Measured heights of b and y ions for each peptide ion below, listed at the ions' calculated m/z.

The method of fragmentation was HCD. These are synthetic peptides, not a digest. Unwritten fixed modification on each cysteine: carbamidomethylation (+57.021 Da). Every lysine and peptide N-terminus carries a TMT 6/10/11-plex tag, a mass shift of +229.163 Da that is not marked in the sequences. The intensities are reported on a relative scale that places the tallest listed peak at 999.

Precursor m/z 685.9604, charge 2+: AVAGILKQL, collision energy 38
260.160	20	y2
301.207	999	b1
400.276	739	b2
471.313	410	b3
486.326	30	y7^2+
528.334	390	b4
556.384	599	b7^2+
617.418	400	y3
620.413	400	b8^2+
641.418	470	b5
730.502	340	y4
754.502	260	b6
843.586	60	y5
900.608	260	y6
971.645	370	y7
1070.714	200	y8

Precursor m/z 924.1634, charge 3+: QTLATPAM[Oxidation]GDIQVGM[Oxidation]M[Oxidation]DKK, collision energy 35
358.229	300	b1
367.270	569	y2^2+
376.276	140	y1
424.784	40	y3^2+
459.276	290	b2
498.302	20	y4^2+
572.361	360	b3
600.330	20	y6^2+
643.398	579	b4
713.894	10	y8^2+
733.534	250	y2
744.445	999	b5
770.436	30	y9^2+
841.498	20	b6
848.561	50	y3
912.535	180	b7
995.596	70	y4
1059.571	40	b8
1116.592	20	b9
1142.631	20	y5
1199.653	50	y6
1231.619	100	b10
1344.703	30	b11
1472.762	20	b12
1571.830	10	b13

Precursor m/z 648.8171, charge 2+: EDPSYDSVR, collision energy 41
175.119	310	y1
274.187	40	y2
359.213	160	b1
361.219	500	y3
474.240	729	b2
476.246	30	y4
571.292	30	b3
639.310	20	y5
658.325	170	b4
726.342	20	y6
821.388	50	b5
823.394	999	y7
936.415	200	b6
938.421	30	y8
1023.447	80	b7

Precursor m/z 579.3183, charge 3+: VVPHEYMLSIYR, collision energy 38
175.119	130	y1
329.239	150	b1
331.713	470	b4^2+
338.182	30	y2
396.234	579	b5^2+
428.307	999	b2
451.266	40	y3
477.766	220	b6^2+
525.360	200	b3
538.298	180	y4
543.286	30	b7^2+
606.298	20	y9^2+
643.344	10	b9^2+
651.382	200	y5
662.419	70	b4
782.423	220	y6
791.461	10	b5
945.486	260	y7
1074.529	170	y8
1211.588	20	y9

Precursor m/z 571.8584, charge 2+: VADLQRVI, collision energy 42
132.102	30	y1
231.170	70	y2
329.239	150	b1
387.271	40	y3
400.276	90	b2
456.777	140	b6^2+
506.311	10	b7^2+
515.303	999	b3
628.414	460	y5
743.441	30	y6
756.445	90	b5
814.478	100	y7